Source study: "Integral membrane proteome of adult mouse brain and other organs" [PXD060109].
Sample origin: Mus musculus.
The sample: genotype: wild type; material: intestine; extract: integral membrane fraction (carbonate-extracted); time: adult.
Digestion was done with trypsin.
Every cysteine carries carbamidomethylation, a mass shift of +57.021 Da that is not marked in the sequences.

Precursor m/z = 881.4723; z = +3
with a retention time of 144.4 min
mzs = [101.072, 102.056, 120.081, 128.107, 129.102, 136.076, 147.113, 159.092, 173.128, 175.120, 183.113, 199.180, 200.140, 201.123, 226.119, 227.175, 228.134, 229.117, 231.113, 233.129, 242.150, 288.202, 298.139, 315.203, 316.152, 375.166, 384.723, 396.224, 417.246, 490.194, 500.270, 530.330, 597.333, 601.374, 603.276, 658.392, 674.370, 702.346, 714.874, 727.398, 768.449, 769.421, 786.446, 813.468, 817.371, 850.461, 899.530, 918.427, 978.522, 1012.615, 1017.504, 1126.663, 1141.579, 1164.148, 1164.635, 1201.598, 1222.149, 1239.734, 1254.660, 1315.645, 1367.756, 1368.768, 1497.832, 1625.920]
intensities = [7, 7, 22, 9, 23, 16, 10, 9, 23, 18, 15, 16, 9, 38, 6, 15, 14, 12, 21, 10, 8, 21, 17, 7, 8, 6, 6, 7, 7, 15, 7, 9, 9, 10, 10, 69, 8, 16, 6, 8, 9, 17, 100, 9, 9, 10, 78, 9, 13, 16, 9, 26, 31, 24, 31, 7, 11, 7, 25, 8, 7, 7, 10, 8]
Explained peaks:
101.072,Q immonium
102.056,E immonium
136.076,Y immonium
173.128,a2
175.120,y1
183.113,b2-H2O
199.180,II-CO internal
200.140,LN-CO internal
201.123,b2
227.175,II internal
228.134,LN internal
229.117,DL internal
242.150,IQ internal
288.202,y2
298.139,b3-H2O
316.152,b3
375.166,PYN internal
384.723,y7-H2O²⁺
417.246,y3
490.194,DPYN internal
500.270,KEEL internal
530.330,y4
601.374,y5
603.276,PYNDL internal
658.392,y6
702.346,b12²⁺
768.449,y7-H2O
769.421,y7-NH3
786.446,y7
813.468,y14²⁺
899.530,y8
918.427,b8
1012.615,y9
1017.504,b9
1126.663,y10
1164.148,y20²⁺
1239.734,y11
1368.768,y12
1497.832,y13
1625.920,y14
Leading candidate: VTDPYNDLVKEELNIIQGALELR
Confidence: very high
Lower-ranked matches: n/a
Molecular formula: C117H192N30O39
Theoretical neutral mass: 2641.3963 Da
Cleavages seen: 17 of 22
From protein: Metal transporter CNNM2 (Cnnm2, Q3TWN3)
Measured neutral mass: 2641.395 Da